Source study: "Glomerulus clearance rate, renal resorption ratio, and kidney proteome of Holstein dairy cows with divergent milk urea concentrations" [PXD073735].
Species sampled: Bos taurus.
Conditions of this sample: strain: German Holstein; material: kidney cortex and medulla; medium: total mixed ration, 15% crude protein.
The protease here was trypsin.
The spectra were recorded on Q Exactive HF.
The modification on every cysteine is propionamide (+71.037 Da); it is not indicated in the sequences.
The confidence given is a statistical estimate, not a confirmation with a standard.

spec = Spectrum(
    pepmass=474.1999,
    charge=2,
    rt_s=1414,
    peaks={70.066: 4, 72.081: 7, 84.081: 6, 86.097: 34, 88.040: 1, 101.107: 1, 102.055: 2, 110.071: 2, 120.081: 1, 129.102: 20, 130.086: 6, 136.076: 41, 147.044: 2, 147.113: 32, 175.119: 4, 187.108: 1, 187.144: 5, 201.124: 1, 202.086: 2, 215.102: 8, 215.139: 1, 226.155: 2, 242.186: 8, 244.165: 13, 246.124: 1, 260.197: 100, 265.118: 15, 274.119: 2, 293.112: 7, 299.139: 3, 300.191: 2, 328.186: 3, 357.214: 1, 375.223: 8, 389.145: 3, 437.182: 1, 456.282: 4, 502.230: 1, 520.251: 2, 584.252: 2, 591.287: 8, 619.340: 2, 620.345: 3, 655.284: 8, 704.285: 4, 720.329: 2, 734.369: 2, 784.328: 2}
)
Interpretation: YEAFM[Oxidation]DR (prob. 0.99)
Modified residues: oxidation on M5
Theoretical neutral mass: 946.3855 Da
Precursor error: -0.2 ppm
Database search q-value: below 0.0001
Organism: Bos taurus
Neutral mass: 946.385 Da
Peak identities: immonium Y = 136.076, a(2) = 265.118, y(5)-CH4SO = 591.287, y(5) = 655.284, b(2) = 293.112, y(1) = 175.119, y(4) = 584.252, y(6)-CH4SO = 720.329, immonium E = 102.055, y(4)-CH4SO = 520.251, y(6) = 784.328, immonium F = 120.081, y(3) = 437.182, immonium D = 88.040